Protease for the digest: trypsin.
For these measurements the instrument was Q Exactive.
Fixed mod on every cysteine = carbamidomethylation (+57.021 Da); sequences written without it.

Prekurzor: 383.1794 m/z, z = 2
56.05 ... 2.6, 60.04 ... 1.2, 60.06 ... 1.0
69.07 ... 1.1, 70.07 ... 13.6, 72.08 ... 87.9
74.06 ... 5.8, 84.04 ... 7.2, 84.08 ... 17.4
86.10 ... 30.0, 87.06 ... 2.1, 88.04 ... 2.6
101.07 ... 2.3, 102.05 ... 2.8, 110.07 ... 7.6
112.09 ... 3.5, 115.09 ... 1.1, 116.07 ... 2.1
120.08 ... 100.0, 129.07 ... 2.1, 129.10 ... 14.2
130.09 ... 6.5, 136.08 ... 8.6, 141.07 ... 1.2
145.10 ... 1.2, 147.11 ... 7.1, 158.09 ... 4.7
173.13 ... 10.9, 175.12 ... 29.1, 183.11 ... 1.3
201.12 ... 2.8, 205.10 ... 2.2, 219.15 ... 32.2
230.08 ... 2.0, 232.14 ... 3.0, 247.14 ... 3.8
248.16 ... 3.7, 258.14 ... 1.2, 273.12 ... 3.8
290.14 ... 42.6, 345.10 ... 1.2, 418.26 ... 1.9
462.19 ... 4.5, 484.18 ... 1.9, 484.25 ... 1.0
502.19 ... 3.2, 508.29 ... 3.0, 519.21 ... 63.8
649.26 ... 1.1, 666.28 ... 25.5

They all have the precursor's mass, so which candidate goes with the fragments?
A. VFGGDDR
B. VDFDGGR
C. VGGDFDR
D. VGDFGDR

A
Matching the b and y ions to the spectrum gives 6 for A, 3 for B, 3 for C and 3 for D.

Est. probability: 99%
Marked peaks: 120.08 immonium F; 72.08 immonium V; 519.21 y5; 290.14 y2; 219.15 a2; 175.12 y1; 666.28 y6; 158.09 y1-NH3; 462.19 y4; 247.14 b2; 273.12 y2-NH3; 112.09 immonium R-NH3; 502.19 y5-NH3; 88.04 immonium D; 205.10 FG internal; 230.08 GGD internal; 345.10 GGDD internal; 649.26 y6-NH3